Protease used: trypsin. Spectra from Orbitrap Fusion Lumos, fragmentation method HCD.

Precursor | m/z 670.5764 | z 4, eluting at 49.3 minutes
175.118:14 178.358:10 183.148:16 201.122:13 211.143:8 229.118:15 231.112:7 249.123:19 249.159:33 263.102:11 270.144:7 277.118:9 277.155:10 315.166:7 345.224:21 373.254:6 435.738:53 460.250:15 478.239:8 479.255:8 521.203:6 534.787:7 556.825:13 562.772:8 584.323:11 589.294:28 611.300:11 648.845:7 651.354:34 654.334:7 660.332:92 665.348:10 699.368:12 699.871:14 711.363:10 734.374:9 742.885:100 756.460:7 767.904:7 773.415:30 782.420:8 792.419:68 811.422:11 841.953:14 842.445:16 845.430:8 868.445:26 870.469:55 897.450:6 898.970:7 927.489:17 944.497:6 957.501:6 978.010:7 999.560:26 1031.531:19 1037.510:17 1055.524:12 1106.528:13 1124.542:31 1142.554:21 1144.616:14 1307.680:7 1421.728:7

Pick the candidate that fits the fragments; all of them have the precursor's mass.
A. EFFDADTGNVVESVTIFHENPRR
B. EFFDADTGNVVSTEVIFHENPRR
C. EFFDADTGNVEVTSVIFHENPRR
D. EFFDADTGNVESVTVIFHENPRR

Result: B, EFFDADTGNVVSTEVIFHENPRR. Count of matched b and y ions: 11 for A, 13 for B, 11 for C and 11 for D.

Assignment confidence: confident
Assignments:
- y1, 175.118
- a2, 249.123
- y6³⁺, 270.144
- b2, 277.118
- b4-H2O, 521.203
- y8²⁺, 534.787
- y9²⁺, 584.323
- y10²⁺, 648.845
- y5-NH3, 654.334
- y11²⁺, 699.368
- y11²⁺ isotope, 699.871
- y12-NH3²⁺, 734.374
- y12²⁺, 742.885
- y13²⁺, 792.419
- y14²⁺, 841.953
- y15²⁺, 898.970
- y16²⁺, 927.489
- y17²⁺, 978.010
Likely interfering peptide: SSLLLHMDGTSPIAEDIGR/3 at m/z 671.34, with y3 345.224, y4 460.250, y5 589.294, y6 660.332, y7 773.415, b7 782.420, y8 870.469, b8 897.450, y9 957.501, b10 1055.524, b11 1142.554